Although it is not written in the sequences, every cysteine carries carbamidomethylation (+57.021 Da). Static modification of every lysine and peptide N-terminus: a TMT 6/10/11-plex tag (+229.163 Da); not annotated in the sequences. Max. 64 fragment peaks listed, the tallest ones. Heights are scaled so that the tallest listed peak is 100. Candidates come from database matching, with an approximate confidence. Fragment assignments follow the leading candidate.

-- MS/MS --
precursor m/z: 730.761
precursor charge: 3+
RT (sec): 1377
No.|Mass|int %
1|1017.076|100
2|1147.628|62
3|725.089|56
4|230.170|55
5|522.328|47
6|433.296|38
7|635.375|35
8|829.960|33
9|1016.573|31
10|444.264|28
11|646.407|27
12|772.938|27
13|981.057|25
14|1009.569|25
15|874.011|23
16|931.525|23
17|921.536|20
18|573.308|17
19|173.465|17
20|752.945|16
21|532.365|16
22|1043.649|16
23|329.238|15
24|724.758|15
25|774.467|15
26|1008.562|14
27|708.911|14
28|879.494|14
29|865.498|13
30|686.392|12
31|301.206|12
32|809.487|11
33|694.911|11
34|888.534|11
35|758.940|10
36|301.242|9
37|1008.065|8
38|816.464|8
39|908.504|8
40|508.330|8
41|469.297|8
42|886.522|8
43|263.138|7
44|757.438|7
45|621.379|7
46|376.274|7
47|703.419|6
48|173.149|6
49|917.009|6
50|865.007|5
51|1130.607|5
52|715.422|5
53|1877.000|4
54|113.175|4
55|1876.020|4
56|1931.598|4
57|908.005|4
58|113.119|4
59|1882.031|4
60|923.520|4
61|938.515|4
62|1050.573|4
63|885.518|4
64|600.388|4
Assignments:
mz,ion
230.170,intact tag
301.242,a1
329.238,b1
376.274,y1
433.296,y2
444.264,b2
522.328,b5++
532.365,y3
573.308,b3
600.388,int ELK
635.375,b7++
646.407,y4
686.392,b4
708.911,b8++
715.422,int DELK
724.758,parent-H2O+++
725.089,parent-NH3+++
752.945,y9++
757.438,y5-NH3
772.938,b9++
774.467,y5
809.487,y10++
829.960,b10++
865.007,y11-H2O++
865.498,y11-NH3++
874.011,y11++
879.494,b11++
908.005,b12++
908.504,b12++ iso1
921.536,y6
931.525,y12++
1043.649,b5
1050.573,y7
1130.607,y8-NH3
1147.628,y8
Ranked matches:
1. VDELKPEFQNVGK | very strong
Modifications: only the fixed ones
Molecular formula: C91[13C]12H167N20[15N]3O28
Calculated mass: 2189.2665 Da
Intensity explained: 66%
Bond coverage: 12 of 12
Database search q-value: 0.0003
Protein match: Putative guanine nucleotide-binding protein (CTHT_0047160, G0S9U0)
Taxon: Chaetomium thermophilum
Order not shown by the fragments: none

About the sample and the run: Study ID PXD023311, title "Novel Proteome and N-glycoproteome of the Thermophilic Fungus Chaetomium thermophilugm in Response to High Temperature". The sample under study is from Thermochaetoides thermophila. Conditions of this sample: strain: CGMCC 3.17990; material: mycelium; medium: CCM medium; time: 3 days growth; temperature: 30, 50 and 55 °C mixed in one TMT set; fraction: 4. The protein sample was treated with trypsin for digestion. Instrument: Q Exactive Plus (fragmentation by HCD).